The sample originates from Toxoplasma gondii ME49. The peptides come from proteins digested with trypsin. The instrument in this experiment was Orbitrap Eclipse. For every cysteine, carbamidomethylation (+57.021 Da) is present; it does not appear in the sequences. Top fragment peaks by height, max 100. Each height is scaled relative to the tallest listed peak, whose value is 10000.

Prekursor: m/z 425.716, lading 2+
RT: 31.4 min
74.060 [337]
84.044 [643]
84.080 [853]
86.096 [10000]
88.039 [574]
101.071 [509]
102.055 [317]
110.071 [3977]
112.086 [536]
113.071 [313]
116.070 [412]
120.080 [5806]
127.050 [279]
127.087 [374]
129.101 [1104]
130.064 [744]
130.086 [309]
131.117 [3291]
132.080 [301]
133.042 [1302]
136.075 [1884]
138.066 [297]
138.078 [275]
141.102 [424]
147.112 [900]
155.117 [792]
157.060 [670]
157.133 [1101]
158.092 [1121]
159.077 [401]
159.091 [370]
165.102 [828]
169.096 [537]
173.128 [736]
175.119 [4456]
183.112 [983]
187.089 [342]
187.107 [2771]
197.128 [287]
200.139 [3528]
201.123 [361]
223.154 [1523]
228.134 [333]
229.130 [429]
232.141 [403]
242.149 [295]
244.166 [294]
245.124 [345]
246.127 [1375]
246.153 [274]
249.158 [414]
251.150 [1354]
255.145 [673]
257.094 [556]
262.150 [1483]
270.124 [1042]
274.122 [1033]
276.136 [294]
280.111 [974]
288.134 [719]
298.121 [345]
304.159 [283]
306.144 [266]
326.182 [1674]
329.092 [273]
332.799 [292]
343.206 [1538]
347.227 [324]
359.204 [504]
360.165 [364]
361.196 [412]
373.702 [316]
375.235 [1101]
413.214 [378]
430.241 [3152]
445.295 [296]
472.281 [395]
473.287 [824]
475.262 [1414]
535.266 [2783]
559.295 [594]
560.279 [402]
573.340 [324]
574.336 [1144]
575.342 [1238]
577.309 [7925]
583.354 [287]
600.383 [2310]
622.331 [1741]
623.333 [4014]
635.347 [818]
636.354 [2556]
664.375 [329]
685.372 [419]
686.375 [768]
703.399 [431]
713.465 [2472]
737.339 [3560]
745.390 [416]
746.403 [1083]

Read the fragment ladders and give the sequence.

The precursor, m/z 425.716 with charge state 2+, has neutral mass 849.417 Da.

y series, read from the C-terminus, beginning at water plus a proton (19.018):
y1 175.119: +156.101 = R
y2 246.153: +71.034 = A
y3 343.206: +97.053 = P
y4 430.241: +87.035 = S
y5 577.309: +147.068 = F
y6 737.339: +160.030 = C(+57.02)
Final y -> MH+: 113.09 = L/I

The match is LCFSPAR (calculated mass 849.417 Da). The masses do not tell L from I, so that choice is not read from the ladders.

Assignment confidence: 99%
Fragment assignments:
- imm(L/I), 86.096
- y5, 577.309
- imm(F), 120.080
- y1, 175.119
- y6, 737.339
- y4, 430.241
- y3-NH3, 326.182
- y3, 343.206
- a2, 246.127
- imm(C(cam)), 133.042
- y1-NH3, 158.092
- b2, 274.122
- y5-H2O, 559.295
- imm(R-NH3), 112.086
- y2-NH3, 229.130
- y5-NH3, 560.279
- y4-NH3, 413.214
- y6-H2O^2, 360.165
- y2, 246.153